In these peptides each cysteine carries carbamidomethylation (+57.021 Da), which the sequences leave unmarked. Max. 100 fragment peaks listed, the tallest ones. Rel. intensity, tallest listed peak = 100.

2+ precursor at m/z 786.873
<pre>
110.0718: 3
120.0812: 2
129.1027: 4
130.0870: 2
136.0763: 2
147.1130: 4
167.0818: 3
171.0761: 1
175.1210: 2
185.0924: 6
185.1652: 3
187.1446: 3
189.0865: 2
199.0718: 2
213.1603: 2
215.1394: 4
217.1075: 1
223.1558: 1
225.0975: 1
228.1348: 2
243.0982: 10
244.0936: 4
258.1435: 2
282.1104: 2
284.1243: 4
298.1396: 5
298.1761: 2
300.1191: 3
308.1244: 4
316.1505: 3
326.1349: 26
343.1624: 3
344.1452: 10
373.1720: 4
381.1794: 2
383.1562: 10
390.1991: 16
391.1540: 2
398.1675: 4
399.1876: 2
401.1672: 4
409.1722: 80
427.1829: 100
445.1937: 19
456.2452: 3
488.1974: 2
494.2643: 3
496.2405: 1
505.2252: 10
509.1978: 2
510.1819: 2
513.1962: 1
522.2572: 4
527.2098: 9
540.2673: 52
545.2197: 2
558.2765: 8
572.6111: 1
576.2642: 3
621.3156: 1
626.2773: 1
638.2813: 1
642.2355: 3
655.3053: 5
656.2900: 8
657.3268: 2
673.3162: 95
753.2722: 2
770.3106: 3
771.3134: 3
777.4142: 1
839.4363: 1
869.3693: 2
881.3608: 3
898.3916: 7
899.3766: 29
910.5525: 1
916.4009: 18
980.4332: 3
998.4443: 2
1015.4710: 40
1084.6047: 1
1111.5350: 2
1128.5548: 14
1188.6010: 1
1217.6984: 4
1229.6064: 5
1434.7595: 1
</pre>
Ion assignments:
ion	m/z
b4-H2O	427.1829
y6	673.3162
b5-H2O	540.2673
y9	1015.4710
y8-NH3	899.3766
b3-H2O	326.1349
b4	445.1937
y8	916.4009
y3	390.1991
y10	1128.5548
b2	243.0982
b3	344.1452
y4	505.2252
int. PADNE	527.2098
b5	558.2765
y6-NH3	656.2900
y8-H2O	898.3916
y11	1229.6064
y6-H2O	655.3053
int. DPA	284.1243
int. TL	215.1394
y1	147.1130
int. PADN	398.1675
y3-NH3	373.1720
int. QD	244.0936
y1-H2O	129.1027
int. TL-CO	187.1446
int. LVQD	456.2452
y7-NH3	771.3134
y5	576.2642
int. VQD	343.1624
int. LV-CO	185.1652
a3	316.1505
int. VQ	228.1348
y2-H2O	258.1435
y1-NH3	130.0870
y9-NH3	998.4443
y10-NH3	1111.5350
y4-NH3	488.1974
int. LV	213.1603
Putative peptide: [+27.9949]-VDTTLVQDPADNEK - 90%
Modified residues: formylation on the N-terminus
Formula: C65H105N17O28
Share of listed intensity explained: 74%
Backbone bonds with an ion: 10 of 13
Source protein: Uncharacterized protein (SMACR_01282, A0A8S8ZXI4)
Residues: 625-638
Order taken from the database: V1-D2, Q7-D8, N12-E13

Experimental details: The analysed material came from Sordaria macrospora. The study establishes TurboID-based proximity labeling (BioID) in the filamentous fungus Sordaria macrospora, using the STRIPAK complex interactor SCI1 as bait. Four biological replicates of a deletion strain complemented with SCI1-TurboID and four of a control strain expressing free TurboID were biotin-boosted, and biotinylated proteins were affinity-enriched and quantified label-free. Experimental condition: material: mycelium; medium: Sordaria Westergaard's medium with 50 nM biotin and 40 mg/L arginine; time: 4 days growth; treatment: biotin boost 10 µM, 30 min; extract: biotin affinity purification (Strep-Tactin). Protease: trypsin. MS used: Q Exactive HF. Fragment peaks have been charge-reduced to 1+ wherever their charge could be determined.